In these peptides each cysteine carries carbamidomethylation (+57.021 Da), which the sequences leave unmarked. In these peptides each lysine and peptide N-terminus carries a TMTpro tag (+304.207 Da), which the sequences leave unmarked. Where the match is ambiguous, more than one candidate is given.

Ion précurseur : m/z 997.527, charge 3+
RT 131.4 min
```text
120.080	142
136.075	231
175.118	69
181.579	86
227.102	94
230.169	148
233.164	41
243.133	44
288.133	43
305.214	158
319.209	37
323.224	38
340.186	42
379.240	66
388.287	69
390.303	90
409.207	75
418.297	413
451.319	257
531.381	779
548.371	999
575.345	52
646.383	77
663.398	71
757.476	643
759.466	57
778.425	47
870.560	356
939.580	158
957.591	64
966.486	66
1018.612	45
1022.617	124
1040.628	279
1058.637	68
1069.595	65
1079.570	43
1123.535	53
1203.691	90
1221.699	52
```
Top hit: IIPEISTYVGTFLEGCQDDPK, 0.99
Calculated mass: 2989.5604 Da
Intensity explained: 81%
Backbone bonds with an ion: 12 of 20
Protein: Myb-binding protein 1A (Mybbp1a, Q7TPV4)
Location: 346-366
Species: Mus musculus
Order not shown by the fragments: P3-E4, V9-E14, G15-Q17
Fragment matches: y2 = 548.37, b2 = 531.38, b4 = 757.48, b1 = 418.30, b5 = 870.56, b7-H2O = 1040.63, y1 = 451.32, immonium Y = 136.08, tag ion = 305.21, b6-H2O = 939.58, immonium F = 120.08, int PE = 227.10, b8-H2O = 1203.69, a1 = 390.30, y3 = 663.40, b7 = 1058.64, b6 = 957.59, y7 = 1123.54, b8 = 1221.70, y4 = 778.43, int EI = 243.13, int IPE = 340.19

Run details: Material from Mus musculus was analysed. Digestion protease: trypsin. Source instrument: Orbitrap Fusion Lumos.